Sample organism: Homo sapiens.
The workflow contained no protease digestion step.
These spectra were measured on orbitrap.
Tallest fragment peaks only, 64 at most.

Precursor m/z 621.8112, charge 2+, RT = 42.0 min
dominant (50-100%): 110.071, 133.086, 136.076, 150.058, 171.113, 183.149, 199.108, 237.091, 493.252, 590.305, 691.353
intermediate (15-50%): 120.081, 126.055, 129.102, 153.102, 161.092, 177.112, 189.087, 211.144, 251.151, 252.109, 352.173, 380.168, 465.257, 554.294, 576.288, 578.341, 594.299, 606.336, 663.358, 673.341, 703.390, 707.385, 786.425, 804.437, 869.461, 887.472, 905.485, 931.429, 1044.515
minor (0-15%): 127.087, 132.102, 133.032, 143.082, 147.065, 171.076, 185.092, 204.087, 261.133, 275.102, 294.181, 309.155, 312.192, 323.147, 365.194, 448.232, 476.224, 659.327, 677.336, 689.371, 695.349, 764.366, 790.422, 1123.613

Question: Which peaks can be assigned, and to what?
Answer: 150.058 y1 +M, 237.091 y2 +S, 931.429 y9, 1044.515 y10 +L, 199.108 b2 +TP, 312.192 b3 +L, 554.294 b6 +GAN, 691.353 b7 +H, 804.437 b8 +L, 905.485 b9 +T, 294.181 b3-H2O, 673.341 b7-H2O, 786.425 b8-H2O, 887.472 b9-H2O, 171.113 a2, 663.358 a7, 323.147 int ANH, 365.194 int NHL, 380.168 int GANH, 590.305 int PLGANH, 110.071 imm. H

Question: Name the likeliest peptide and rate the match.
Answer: TPLGANHLTTSM
Estimated probability: 0.99

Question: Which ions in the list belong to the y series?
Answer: y1, y2, y9 and y10.

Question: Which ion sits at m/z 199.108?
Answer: Identity of m/z 199.108: b2 - the first 2 residues (TP), charge 1+.